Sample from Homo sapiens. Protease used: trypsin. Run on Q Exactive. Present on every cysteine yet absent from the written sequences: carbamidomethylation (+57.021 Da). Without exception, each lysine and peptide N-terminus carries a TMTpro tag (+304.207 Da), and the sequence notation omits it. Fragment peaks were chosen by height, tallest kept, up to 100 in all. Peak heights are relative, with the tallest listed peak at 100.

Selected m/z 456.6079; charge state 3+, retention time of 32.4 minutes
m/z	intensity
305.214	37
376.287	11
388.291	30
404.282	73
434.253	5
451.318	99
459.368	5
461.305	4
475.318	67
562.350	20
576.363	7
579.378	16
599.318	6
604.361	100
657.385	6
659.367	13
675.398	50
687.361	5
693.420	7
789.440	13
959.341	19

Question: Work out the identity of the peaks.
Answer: [(305.214, "whole tag"), (376.287, "a1"), (404.282, "b1"), (451.318, "y1"), (475.318, "b2"), (562.350, "y2-NH3"), (576.363, "a3"), (579.378, "y2"), (604.361, "b3"), (657.385, "b4-H2O"), (675.398, "b4"), (693.420, "y3"), (789.440, "b5")]

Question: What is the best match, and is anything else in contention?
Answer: VAEANQK [confident, 99%]

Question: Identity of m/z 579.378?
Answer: mz=579.378; ion=y2; description=the last 2 residues (QK), charge 1+

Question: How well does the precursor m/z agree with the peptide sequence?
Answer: The calculated m/z equals 456.6095; accordingly, the error equals -3.4 ppm.